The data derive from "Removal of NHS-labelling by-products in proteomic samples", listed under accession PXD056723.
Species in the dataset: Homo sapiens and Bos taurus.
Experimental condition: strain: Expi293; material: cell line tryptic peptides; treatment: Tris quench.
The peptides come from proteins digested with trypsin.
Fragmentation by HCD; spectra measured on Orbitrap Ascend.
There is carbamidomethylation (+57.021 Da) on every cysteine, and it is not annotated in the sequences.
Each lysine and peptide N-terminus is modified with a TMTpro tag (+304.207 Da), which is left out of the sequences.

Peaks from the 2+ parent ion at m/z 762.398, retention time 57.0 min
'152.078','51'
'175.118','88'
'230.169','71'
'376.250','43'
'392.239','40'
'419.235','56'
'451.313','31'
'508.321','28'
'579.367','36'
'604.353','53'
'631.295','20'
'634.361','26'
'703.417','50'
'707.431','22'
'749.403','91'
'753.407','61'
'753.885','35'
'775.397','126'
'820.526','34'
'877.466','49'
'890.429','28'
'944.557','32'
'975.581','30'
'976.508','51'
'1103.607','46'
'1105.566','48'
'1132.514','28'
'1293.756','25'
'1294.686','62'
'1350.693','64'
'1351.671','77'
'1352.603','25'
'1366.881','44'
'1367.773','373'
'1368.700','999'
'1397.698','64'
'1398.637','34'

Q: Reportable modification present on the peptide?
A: Nope.

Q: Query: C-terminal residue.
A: Arginine, symbol R.

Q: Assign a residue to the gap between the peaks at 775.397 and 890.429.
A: The step is 115.032; aspartate (D) has residue mass 115.027 and matches it.

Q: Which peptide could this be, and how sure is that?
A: SLEDQVEMLR
Probability: 99%

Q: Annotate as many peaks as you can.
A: y1 (175.12) | b1 (392.24) | y3 (419.24) | b3 (634.36) | b4 (749.40) | precursor-H2O++ (753.41) | precursor-NH3++ (753.89) | y6 (775.40) | b5 (877.47) | y7 (890.43) | b6 (976.51) | b7 (1105.57)

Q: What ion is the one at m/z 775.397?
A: m/z 775.397 is y6: the last 6 residues (QVEMLR), charge 1+.

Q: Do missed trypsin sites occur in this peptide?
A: None.

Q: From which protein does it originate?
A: Glucosidase 2 subunit beta (PRKCSH, P14314, Homo sapiens), residues 168 to 177.

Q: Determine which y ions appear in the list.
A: y1, y3, y6 and y7.